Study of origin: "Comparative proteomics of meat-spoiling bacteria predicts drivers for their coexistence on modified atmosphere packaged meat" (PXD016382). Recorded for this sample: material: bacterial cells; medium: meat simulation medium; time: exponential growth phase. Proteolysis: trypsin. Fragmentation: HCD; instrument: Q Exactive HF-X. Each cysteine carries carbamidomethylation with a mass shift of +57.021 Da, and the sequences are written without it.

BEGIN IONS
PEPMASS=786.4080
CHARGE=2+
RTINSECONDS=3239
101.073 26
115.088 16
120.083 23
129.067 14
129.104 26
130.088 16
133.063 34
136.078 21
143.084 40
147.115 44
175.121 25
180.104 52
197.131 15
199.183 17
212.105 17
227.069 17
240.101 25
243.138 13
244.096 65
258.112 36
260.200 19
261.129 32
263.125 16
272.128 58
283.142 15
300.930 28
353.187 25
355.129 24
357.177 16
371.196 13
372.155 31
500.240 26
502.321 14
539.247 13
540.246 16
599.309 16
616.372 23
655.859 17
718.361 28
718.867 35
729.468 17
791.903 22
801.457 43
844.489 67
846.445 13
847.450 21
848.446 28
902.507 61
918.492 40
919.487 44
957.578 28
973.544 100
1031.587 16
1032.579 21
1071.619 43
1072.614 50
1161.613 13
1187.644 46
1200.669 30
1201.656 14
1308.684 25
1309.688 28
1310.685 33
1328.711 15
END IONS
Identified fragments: Q immonium (101.07) | y1-H2O (129.10) | y1-NH3 (130.09) | y1 (147.12) | b2-NH3 (227.07) | b2 (244.10) | y2 (260.20) | b3-NH3 (355.13) | b3 (372.16) | y4 (502.32) | y5 (616.37) | y11-H2O(2+) (655.86) | y6 (729.47) | y7 (844.49) | y8 (957.58) | y9 (1071.62) | y9+i (1072.61) | y10 (1200.67) | y11 (1328.71)
Peptide: DQQENIDLNELIK
How sure: 99%
Also possible: none in contention
Precursor mass error: +11.2 ppm; Backbone bonds with an ion: 10 of 12; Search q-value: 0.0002; Protein match: YhgE/Pip domain-containing protein (RAK27_10525, A0AAW9JU87)